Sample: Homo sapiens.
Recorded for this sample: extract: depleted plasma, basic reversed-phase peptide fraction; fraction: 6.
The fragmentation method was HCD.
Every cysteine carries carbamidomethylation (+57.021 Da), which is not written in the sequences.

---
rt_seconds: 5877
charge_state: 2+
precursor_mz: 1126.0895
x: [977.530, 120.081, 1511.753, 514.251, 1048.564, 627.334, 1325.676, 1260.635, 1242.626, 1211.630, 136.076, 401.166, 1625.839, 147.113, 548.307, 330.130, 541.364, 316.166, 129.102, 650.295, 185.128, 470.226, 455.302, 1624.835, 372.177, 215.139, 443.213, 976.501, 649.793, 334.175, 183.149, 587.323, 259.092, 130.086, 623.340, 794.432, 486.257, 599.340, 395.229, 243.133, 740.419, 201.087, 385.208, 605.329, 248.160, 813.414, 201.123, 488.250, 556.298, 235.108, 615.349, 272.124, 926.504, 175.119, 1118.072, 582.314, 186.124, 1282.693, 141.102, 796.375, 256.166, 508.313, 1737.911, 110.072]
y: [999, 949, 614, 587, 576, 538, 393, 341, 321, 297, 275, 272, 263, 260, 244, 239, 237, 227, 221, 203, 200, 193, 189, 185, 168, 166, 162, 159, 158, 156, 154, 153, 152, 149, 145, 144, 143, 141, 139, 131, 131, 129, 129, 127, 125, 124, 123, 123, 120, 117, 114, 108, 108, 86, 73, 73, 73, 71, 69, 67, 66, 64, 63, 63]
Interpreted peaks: 147.11 is y_1, 248.16 is y_2, 395.23 is y_3, 508.31 is y_4, 623.34 is y_5, 977.53 is y_9, 1048.56 is y_10, 1211.63 is y_11, 1325.68 is y_12, 1511.75 is y_13, 1624.84 is y_14, 1737.91 is y_15, 185.13 is b_2, 256.17 is b_3, 385.21 is b_4, 514.25 is b_5, 627.33 is b_6, 740.42 is b_7, 926.50 is b_8, 129.10 is y_1-H2O, 130.09 is y_1-NH3, 605.33 is y_5-H2O, 486.26 is a_5, 599.34 is a_6, 201.09 is int. AE, 215.14 is int. EI-CO, 235.11 is int. YA, 243.13 is int. EI, 259.09 is int. EE, 272.12 is int. AAE, 330.13 is int. AEE, 372.18 is int. EEI, 401.17 is int. AAEE, 443.21 is int. AEEI, 470.23 is int. PSGID, 120.08 is immonium F, 136.08 is immonium Y, 1625.84 is y_14 iso1
Best match: IAAEEIIWNYAPSGIDIFTK
ID confidence: 0.99
Lower-ranked matches: -
Mods: none
Elemental formula: C106H159N23O31
Calculated monoisotopic mass: 2250.1572 Da
Matched intensity: 72%
Bond coverage: 15 of 19
Source protein: Ceruloplasmin (CP, P00450)
Position in protein: 376-395
Taxon: Homo sapiens
Precursor neutral mass: 2250.164 Da
Stretches of unproven order: I1-A2, P12-I15